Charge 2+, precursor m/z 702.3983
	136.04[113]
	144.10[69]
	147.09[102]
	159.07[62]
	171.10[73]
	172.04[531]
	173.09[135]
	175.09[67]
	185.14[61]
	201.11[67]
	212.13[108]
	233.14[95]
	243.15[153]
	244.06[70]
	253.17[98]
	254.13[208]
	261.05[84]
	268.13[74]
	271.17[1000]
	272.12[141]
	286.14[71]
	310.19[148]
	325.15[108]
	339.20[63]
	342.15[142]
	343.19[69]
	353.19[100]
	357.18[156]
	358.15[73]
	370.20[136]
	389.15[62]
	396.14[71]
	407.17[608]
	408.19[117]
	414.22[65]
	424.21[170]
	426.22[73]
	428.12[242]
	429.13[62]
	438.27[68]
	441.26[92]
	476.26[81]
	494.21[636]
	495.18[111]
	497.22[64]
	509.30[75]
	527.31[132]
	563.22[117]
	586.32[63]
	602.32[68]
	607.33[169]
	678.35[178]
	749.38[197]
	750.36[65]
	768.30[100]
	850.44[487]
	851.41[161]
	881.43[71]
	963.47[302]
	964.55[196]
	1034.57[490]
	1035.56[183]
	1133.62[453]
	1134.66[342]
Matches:
- NGVVAITAAISPYK [very strong, 99%]
Modified residues: none
Matched intensity: 74%
Bonds covered: 12 of 13
Organism: Trichodesmium erythraeum
Measured neutral mass: 1402.782 Da
Residues the ladder does not order: N1-G2
Peak identities:
	136.04[113] immonium Y
	144.10[69] a2+
	147.09[102] y1+
	159.07[62] none
	171.10[73] none
	172.04[531] b2+
	173.09[135] none
	175.09[67] none
	185.14[61] none
	201.11[67] none
	212.13[108] none
	233.14[95] none
	243.15[153] a3+
	244.06[70] none
	253.17[98] b3-H2O+
	254.13[208] b3-NH3+
	261.05[84] none
	268.13[74] none
	271.17[1000] b3+
	272.12[141] none
	286.14[71] none
	310.19[148] y2+
	325.15[108] none
	339.20[63] none
	342.15[142] a4+
	343.19[69] none
	353.19[100] b4-NH3+
	357.18[156] none
	358.15[73] none
	370.20[136] b4+
	389.15[62] y3-H2O+
	396.14[71] none
	407.17[608] y3+
	408.19[117] y3+ M+1
	414.22[65] none
	424.21[170] b5-NH3+
	426.22[73] none
	428.12[242] none
	429.13[62] none
	438.27[68] none
	441.26[92] b5+
	476.26[81] y4-H2O+
	494.21[636] y4+
	495.18[111] y4+ M+1
	497.22[64] none
	509.30[75] none
	527.31[132] none
	563.22[117] none
	586.32[63] none
	602.32[68] none
	607.33[169] y5+
	678.35[178] y6+
	749.38[197] y7+
	750.36[65] y7+ M+1
	768.30[100] none
	850.44[487] y8+
	851.41[161] y8+ M+1
	881.43[71] none
	963.47[302] y9+
	964.55[196] y9+ M+1
	1034.57[490] y10+
	1035.56[183] y10+ M+1
	1133.62[453] y11+
	1134.66[342] y11+ M+1

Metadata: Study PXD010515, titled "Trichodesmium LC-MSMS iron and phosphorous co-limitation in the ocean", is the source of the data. The origin of the sample is Trichodesmium erythraeum IMS101. The sample: strain: IMS101. Proteolysis: trypsin. Recorded on Orbitrap Fusion. Low-resolution MS/MS; allow 0.5 m/z on fragment masses.